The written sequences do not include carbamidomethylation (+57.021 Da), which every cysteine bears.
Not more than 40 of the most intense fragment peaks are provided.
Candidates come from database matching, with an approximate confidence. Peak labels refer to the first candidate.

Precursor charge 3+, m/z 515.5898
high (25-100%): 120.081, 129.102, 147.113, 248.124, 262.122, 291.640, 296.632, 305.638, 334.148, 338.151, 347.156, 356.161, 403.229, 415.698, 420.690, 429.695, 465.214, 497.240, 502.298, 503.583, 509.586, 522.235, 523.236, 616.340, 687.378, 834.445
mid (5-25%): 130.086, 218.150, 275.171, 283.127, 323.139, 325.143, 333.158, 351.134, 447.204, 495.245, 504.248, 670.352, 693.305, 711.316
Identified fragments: 687.38: y_8, 347.16: b_7-H2O^2+, 616.34: y_7, 429.70: b_8^2+, 305.64: b_6^2+, 356.16: b_7^2+, 403.23: y_5, 120.08: immonium F, 262.12: b_5^2+, 420.69: b_8-H2O^2+, 129.10: y_1-H2O, 147.11: y_1, 502.30: y_6, 834.45: y_9, 523.24: b_5, 296.63: b_6-H2O^2+, 522.24: b_10^2+, 465.21: b_9^2+, 509.59: prec-H2O^3+, 130.09: y_1-NH3, 333.16: int. FAN, 693.31: b_7-H2O, 711.32: b_7, 218.15: y_2, 495.25: a_5, 275.17: y_3, 670.35: y_8-NH3
Plausible peptides:
1) GGRDHSTFANVGAGAK [99%]
Molecular formula: C64H101N23O22
Monoisotopic mass: 1543.7492 Da
Precursor mass error: -1.0 ppm
Share of listed intensity explained: 76%
Cleavages seen: 10 of 15
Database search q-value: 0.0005
Residues whose order the peaks leave open: G1-H5, G12-A13

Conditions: Sample details: material: biological traces on historical clothing; extract: SDS-PAGE single band, trypsin digest. The protease here was trypsin. Spectrometer: Orbitrap Astral.